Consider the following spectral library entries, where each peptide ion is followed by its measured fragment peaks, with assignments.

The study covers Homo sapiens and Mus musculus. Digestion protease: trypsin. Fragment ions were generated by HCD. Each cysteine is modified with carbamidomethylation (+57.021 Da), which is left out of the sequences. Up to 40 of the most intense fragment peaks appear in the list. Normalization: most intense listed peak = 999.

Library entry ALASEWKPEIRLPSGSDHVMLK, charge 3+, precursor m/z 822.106
110.07 278 imm(H)
129.10 403 y1-H2O
130.09 105 y1-NH3
147.11 235 y1
157.13 434 a2
159.09 112 imm(W)
185.13 374 b2
185.16 121
256.16 139 b3
260.20 160 y2
315.18 105 internal WK
391.24 195 y3
627.37 166 y5
649.67 113
658.32 92 b6
659.01 367
692.03 237
710.35 98
726.90 225 y13++
735.70 146
737.05 187 y19+++
760.73 267 y20+++
798.43 121 y21+++
816.10 200 precursor-H2O+++
830.94 101 y15-H2O++
839.95 999 y15++
904.00 386 y16++
919.48 390 b17++
988.01 319 b18++
997.03 400 y17++
1012.50 94 b9
1037.54 145 b19++
1038.03 92
1052.54 160 y18-H2O++
1061.56 153 y18++
1070.53 119 y10
1103.06 122 b20++
1105.08 260 y19++
1105.57 217
1140.60 327 y20++
Certainty: confident

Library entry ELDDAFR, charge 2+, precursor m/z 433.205
110.07 142
120.08 249 imm(F)
125.11 108
129.07 110
129.10 159
130.09 93
136.08 214
141.07 79
142.12 151
147.11 130
152.11 107
158.09 80 y1-NH3
169.13 80
173.13 184
175.12 574 y1
187.14 841
197.13 971
201.12 102
215.14 914 a2
225.12 247 b2-H2O
231.06 109
243.13 87 b2
246.16 845
321.15 84
322.19 283 y2
363.19 69
393.22 564 y3
409.22 243
508.25 444 y4
512.26 85
538.26 727
550.27 74
605.27 114 y5-H2O
623.28 999 y5
649.34 96
651.35 848
664.34 80
736.37 71 y6
752.40 559
762.38 122
Certainty: confident

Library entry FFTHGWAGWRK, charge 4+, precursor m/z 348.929
110.07 105 imm(H)
120.08 999 imm(F)
129.10 36 y1-H2O
130.07 71
130.08 26 y1-NH3
132.08 18
136.08 38
147.11 23 y1
159.09 33 imm(W)
166.06 12
167.09 21 internal HG-CO
175.12 17
176.11 47
195.09 42 internal HG
216.11 23 internal GW-CO
221.13 30
222.09 14
239.11 46 internal TH
244.11 20 internal GW
267.15 23 a2
273.66 30 y4++
301.15 25
309.18 30 y5++
333.17 73 y8+++
366.86 39 y9+++
392.74 15
415.88 18 y10+++
418.22 25
430.73 34 y7++
435.21 26
441.27 14
489.30 24
492.29 13
499.26 81 y8++
546.31 98 y4
549.78 29 y9++
617.35 76 y5
732.36 26
803.43 25 y6
860.45 79 y7
Certainty: confident